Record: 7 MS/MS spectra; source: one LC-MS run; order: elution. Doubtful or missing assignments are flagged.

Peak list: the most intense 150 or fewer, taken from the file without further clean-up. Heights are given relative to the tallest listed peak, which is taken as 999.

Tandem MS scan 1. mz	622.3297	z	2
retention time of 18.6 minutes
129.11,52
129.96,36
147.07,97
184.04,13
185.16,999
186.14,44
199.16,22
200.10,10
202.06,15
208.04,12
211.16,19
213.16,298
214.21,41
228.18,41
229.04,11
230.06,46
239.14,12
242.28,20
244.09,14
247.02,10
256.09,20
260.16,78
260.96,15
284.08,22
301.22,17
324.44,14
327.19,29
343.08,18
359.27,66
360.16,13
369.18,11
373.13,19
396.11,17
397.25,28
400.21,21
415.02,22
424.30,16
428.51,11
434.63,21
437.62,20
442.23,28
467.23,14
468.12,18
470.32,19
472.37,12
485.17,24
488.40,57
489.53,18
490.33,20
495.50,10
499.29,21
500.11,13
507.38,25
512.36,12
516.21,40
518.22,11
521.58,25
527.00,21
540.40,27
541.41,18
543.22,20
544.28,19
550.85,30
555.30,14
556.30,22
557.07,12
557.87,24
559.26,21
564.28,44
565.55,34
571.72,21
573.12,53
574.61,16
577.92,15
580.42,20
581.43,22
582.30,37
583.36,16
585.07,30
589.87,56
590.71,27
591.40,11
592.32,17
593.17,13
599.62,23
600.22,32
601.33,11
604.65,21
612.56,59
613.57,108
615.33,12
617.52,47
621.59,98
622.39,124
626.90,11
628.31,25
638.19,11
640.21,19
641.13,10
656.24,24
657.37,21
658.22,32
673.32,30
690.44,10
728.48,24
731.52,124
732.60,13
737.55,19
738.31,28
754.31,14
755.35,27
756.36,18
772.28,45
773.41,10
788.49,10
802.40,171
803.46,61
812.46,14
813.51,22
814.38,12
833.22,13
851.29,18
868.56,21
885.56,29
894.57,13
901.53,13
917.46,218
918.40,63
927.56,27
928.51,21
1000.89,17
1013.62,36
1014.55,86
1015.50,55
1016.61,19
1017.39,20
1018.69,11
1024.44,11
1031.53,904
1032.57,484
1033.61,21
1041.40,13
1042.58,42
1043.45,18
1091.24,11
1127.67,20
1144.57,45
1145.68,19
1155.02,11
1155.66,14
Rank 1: VINDANQ(deam)EVIK (85%); else VINDAN(deam)QEVIK (15%)
The fragments leave the site open.
Fragment annotation, taking the likeliest candidate:
* 147.07 = y1+
* 260.16 = y2+
* 359.27 = y3+
* 488.40 = y4+
* 731.52 = y6+
* 802.40 = y7+
* 917.46 = y8+
* 1031.53 = y9+
* 1144.57 = y10+
* 213.16 = b2+
* 327.19 = b3+
* 442.23 = b4+
* 129.11 = y1-H2O+
* 242.28 = y2-H2O+
* 1014.55 = y9-NH3+
* 738.31 = b7-H2O+
* 185.16 = a2+
* 613.57 = parent-H2O++
* 360.16 = y3+ isotope
* 489.53 = y4+ isotope
* 732.60 = y6+ isotope
* 803.46 = y7+ isotope
* 918.40 = y8+ isotope
* 1015.50 = y9-NH3+ isotope
* 1032.57 = y9+ isotope
* 1145.68 = y10+ isotope

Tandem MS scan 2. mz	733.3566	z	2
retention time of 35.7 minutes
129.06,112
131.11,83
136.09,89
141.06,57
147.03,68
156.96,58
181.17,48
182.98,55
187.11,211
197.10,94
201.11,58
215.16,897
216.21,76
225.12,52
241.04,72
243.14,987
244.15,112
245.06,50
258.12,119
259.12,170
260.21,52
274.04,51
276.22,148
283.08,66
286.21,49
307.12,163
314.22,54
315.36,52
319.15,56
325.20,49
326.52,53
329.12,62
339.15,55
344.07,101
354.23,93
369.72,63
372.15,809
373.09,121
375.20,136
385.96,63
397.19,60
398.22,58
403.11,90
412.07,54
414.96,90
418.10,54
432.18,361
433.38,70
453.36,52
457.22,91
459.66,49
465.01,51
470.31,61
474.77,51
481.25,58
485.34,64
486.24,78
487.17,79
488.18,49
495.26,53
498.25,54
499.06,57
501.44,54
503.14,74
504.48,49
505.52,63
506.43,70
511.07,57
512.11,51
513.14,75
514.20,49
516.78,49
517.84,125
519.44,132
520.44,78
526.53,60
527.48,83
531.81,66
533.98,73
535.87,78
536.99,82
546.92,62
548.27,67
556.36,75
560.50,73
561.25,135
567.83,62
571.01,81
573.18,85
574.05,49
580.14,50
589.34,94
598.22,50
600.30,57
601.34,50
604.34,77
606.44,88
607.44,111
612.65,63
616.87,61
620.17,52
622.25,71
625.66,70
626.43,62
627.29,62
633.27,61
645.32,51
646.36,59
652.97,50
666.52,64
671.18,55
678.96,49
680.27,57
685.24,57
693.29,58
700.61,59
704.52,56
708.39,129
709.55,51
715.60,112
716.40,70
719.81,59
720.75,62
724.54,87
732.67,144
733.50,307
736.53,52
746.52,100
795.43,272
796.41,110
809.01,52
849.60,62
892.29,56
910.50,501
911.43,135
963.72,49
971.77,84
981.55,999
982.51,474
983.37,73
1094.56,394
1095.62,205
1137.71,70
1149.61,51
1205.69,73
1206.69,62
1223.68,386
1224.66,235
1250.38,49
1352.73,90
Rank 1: LEEIAN(deam)SFEGVEK (99%)
Fragment annotation:
* 147.03 = y1+
* 276.22 = y2+
* 375.20 = y3+
* 432.18 = y4+
* 561.25 = y5+
* 708.39 = y6+
* 795.43 = y7+
* 910.50 = y8+
* 981.55 = y9+
* 1094.56 = y10+
* 1223.68 = y11+
* 1352.73 = y12+
* 243.14 = b2+
* 372.15 = b3+
* 485.34 = b4+
* 556.36 = b5+
* 129.06 = y1-H2O+
* 258.12 = y2-H2O+
* 259.12 = y2-NH3+
* 1205.69 = y11-H2O+
* 225.12 = b2-H2O+
* 354.23 = b3-H2O+
* 215.16 = a2+
* 344.07 = a3+
* 457.22 = a4+
* 724.54 = parent-H2O++
* 373.09 = b3+ isotope
* 709.55 = y6+ isotope
* 796.41 = y7+ isotope
* 911.43 = y8+ isotope
* 982.51 = y9+ isotope
* 1095.62 = y10+ isotope
* 1224.66 = y11+ isotope

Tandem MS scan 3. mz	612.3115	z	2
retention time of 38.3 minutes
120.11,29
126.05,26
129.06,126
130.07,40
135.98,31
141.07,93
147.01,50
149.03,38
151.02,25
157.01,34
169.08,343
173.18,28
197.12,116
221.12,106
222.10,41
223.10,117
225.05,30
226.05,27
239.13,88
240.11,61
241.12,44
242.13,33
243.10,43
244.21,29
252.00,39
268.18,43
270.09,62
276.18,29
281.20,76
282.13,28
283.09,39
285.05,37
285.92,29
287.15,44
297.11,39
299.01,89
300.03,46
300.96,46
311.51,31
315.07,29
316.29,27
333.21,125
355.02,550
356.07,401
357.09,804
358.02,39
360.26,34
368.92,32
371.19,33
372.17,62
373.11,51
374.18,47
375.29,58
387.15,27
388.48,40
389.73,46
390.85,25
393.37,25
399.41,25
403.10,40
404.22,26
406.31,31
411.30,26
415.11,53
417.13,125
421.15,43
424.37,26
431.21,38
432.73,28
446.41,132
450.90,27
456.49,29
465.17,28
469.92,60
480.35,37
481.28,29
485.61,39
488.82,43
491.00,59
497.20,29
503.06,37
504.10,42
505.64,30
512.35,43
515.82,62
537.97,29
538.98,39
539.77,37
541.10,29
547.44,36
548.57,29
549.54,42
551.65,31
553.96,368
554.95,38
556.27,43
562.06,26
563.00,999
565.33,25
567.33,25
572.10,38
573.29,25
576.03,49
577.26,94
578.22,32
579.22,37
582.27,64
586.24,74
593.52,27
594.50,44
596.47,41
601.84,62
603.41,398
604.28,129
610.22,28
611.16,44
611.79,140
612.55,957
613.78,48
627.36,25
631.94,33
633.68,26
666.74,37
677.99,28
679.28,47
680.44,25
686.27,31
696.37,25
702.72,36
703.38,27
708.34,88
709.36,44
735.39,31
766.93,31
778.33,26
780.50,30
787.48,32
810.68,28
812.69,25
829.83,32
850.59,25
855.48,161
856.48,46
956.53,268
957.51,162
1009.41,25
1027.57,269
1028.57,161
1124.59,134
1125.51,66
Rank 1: VPATFMMIGQ(deam)K (98%)
Fragment annotation:
* 276.18 = y2+
* 333.21 = y3+
* 446.41 = y4+
* 577.26 = y5+
* 708.34 = y6+
* 355.02 = y6++
* 855.48 = y7+
* 956.53 = y8+
* 1027.57 = y9+
* 1124.59 = y10+
* 563.00 = y10++
* 197.12 = b2+
* 268.18 = b3+
* 778.33 = b7+
* 129.06 = y1-H2O+
* 553.96 = y10-H2O++
* 169.08 = a2+
* 603.41 = parent-H2O++
* 120.11 = imm(F)
* 578.22 = y5+ isotope
* 709.36 = y6+ isotope
* 856.48 = y7+ isotope
* 957.51 = y8+ isotope
* 1028.57 = y9+ isotope
* 1125.51 = y10+ isotope

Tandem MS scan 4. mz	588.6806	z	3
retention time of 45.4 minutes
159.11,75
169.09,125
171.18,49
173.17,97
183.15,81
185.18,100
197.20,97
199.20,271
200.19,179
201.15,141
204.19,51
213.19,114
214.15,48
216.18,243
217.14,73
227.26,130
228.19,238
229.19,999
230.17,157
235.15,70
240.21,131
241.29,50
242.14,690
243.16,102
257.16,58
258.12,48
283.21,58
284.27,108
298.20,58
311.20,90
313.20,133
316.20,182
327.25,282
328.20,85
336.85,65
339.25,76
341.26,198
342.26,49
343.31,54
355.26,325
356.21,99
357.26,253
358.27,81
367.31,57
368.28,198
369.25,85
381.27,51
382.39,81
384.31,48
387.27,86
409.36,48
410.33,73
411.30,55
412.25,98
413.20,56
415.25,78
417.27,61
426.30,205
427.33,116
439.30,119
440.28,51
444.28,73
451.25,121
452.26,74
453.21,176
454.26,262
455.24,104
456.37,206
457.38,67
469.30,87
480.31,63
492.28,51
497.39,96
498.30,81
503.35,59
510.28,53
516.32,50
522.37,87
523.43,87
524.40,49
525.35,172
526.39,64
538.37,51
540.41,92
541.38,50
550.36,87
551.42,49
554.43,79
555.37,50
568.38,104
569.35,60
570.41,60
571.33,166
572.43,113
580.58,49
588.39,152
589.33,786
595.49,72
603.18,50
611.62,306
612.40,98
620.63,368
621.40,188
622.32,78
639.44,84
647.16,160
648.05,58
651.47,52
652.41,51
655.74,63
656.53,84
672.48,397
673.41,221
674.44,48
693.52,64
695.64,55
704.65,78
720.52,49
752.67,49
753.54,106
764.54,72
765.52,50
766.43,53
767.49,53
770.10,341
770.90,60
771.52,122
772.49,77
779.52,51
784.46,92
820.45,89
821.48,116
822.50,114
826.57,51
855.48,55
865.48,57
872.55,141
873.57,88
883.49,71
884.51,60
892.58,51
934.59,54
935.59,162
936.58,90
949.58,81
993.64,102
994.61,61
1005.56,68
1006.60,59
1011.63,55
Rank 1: AGLIVAPAAQTVTDVKPL (99%)
Fragment annotation:
* 229.19 = y2+
* 357.26 = y3+
* 456.37 = y4+
* 571.33 = y5+
* 672.48 = y6+
* 771.52 = y7+
* 872.55 = y8+
* 620.63 = y12++
* 242.14 = b3+
* 355.26 = b4+
* 454.26 = b5+
* 525.35 = b6+
* 693.52 = b8+
* 764.54 = b9+
* 892.58 = b10+
* 993.64 = b11+
* 339.25 = y3-H2O+
* 439.30 = y4-NH3+
* 327.25 = a4+
* 426.30 = a5+
* 497.39 = b11++ or a6+
* 356.21 = b4+ isotope
* 358.27 = y3+ isotope
* 455.24 = b5+ isotope
* 457.38 = y4+ isotope
* 526.39 = b6+ isotope
* 673.41 = y6+ isotope
* 772.49 = y7+ isotope
* 873.57 = y8+ isotope
* 994.61 = b11+ isotope

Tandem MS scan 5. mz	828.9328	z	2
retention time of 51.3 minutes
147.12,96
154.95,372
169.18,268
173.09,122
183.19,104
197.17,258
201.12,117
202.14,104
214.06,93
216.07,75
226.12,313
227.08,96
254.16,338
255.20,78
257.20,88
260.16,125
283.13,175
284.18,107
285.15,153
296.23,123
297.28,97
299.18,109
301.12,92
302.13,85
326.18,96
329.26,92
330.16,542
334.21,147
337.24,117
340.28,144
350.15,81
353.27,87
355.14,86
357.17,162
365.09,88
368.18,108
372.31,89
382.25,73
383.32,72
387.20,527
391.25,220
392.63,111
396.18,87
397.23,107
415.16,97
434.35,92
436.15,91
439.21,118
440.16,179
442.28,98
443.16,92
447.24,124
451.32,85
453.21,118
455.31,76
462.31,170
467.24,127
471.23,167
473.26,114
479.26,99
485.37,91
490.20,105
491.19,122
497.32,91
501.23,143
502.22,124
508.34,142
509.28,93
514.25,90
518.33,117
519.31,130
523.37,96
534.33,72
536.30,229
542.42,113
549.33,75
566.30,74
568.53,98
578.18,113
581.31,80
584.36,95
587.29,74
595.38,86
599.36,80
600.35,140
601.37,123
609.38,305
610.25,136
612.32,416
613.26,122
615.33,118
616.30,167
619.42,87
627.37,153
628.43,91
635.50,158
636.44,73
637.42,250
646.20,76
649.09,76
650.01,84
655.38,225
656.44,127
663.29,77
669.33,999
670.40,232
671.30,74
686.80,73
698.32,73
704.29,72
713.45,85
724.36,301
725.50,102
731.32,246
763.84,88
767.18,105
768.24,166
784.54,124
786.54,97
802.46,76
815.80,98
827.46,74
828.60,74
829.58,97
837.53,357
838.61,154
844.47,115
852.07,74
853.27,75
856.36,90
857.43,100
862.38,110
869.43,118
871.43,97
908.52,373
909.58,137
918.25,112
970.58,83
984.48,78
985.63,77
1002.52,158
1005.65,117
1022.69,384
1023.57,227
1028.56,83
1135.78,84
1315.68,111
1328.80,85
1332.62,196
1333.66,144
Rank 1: GVGASLGIFSVGPQGPVD (99%)
Fragment annotation:
* 330.16 = y3+
* 387.20 = y4+
* 612.32 = y6+
* 669.33 = y7+
* 1002.52 = y10+
* 214.06 = b3+
* 285.15 = b4+
* 372.31 = b5+
* 485.37 = b6+
* 542.42 = b7+
* 655.38 = b8+
* 802.46 = b9+
* 216.07 = y2-NH3+
* 984.48 = y10-H2O+
* 467.24 = b6-H2O+
* 637.42 = b8-H2O+
* 871.43 = b10-H2O+
* 970.58 = b11-H2O+
* 257.20 = a4+
* 627.37 = a8+
* 613.26 = y6+ isotope
* 656.44 = b8+ isotope
* 670.40 = y7+ isotope

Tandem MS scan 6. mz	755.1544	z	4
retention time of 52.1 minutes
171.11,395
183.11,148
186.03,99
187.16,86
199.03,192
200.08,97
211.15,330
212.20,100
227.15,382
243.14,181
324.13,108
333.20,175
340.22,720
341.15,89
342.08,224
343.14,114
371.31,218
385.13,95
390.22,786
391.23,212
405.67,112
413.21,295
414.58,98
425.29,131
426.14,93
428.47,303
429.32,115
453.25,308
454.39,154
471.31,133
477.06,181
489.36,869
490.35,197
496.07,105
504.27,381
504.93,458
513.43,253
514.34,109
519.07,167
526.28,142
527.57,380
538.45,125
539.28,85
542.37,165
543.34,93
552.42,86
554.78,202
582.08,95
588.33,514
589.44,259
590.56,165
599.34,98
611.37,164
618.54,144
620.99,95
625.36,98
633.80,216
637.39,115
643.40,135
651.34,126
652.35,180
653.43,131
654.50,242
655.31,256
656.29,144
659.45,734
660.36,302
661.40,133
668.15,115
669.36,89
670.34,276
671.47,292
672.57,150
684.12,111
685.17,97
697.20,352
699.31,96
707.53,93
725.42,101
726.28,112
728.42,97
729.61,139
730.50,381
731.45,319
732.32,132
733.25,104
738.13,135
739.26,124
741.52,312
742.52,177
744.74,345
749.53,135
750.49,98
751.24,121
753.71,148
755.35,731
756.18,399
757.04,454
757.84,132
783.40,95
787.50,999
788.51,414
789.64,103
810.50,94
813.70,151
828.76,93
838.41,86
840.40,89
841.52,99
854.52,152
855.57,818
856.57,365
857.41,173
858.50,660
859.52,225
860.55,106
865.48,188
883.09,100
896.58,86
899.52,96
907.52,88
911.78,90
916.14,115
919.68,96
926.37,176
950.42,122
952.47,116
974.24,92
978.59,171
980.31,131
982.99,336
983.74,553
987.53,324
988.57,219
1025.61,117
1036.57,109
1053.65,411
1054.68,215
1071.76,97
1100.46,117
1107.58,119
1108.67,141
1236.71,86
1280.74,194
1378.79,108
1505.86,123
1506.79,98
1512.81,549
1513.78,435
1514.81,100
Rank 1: PIIFAQANPTPEILPEDALEAGAAVVGTGR (99%)
Fragment annotation:
* 333.20 = y3+
* 390.22 = y4+
* 489.36 = y5+
* 588.33 = y6+
* 659.45 = y7+
* 730.50 = y8+
* 787.50 = y9+
* 858.50 = y10+
* 987.53 = y11+
* 1512.81 = y16+
* 813.70 = y17++
* 982.99 = y20++
* 211.15 = b2+
* 471.31 = b4+
* 542.37 = b5+
* 741.52 = b7+
* 855.57 = b8+
* 1053.65 = b10+
* 1505.86 = b14+
* 841.52 = y10-NH3+
* 1036.57 = b10-NH3+
* 391.23 = y4+ isotope
* 490.35 = y5+ isotope
* 589.44 = y6+ isotope
* 660.36 = y7+ isotope
* 742.52 = b7+ isotope
* 788.51 = y9+ isotope
* 856.57 = b8+ isotope
* 859.52 = y10+ isotope
* 988.57 = y11+ isotope
* 1054.68 = b10+ isotope
* 1506.79 = b14+ isotope
* 1513.78 = y16+ isotope

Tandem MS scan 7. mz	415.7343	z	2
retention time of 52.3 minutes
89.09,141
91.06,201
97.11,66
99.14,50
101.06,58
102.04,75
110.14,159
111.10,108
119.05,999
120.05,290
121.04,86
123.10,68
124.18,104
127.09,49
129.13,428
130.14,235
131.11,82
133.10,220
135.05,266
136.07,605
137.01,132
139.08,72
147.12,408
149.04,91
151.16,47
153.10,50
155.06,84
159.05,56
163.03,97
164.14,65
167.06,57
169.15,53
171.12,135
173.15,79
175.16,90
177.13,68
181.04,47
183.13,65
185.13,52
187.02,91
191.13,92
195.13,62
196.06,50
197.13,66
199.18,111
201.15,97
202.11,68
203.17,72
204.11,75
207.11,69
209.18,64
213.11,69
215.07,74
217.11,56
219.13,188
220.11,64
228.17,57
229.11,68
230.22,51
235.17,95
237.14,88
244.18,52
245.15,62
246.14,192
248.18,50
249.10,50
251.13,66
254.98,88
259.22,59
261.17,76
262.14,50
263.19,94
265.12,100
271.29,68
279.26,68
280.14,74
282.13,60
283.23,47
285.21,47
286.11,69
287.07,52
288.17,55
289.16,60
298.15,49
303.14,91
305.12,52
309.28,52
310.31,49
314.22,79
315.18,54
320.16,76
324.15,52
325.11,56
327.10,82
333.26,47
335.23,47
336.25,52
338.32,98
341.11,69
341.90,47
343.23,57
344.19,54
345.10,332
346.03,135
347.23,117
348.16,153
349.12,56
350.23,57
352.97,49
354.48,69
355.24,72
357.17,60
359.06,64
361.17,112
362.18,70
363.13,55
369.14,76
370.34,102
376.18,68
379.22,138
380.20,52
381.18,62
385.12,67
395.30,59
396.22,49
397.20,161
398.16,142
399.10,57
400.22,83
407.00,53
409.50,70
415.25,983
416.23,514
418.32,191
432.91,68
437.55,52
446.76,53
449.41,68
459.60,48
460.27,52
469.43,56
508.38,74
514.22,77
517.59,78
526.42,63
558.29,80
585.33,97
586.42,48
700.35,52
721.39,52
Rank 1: EAIVTAGGI (55%)
Fragment annotation:
* 246.14 = y3+
* 418.32 = y5+
* 201.15 = b2+
* 314.22 = b3+
* 514.22 = b5+
* 585.33 = b6+
* 171.12 = y2-H2O+
* 586.42 = b6+ isotope

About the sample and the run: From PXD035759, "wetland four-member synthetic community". Cleaved with trypsin. Measured on LTQ Orbitrap Elite (HCD). The fragment scans are low resolution (about ±0.5 m/z).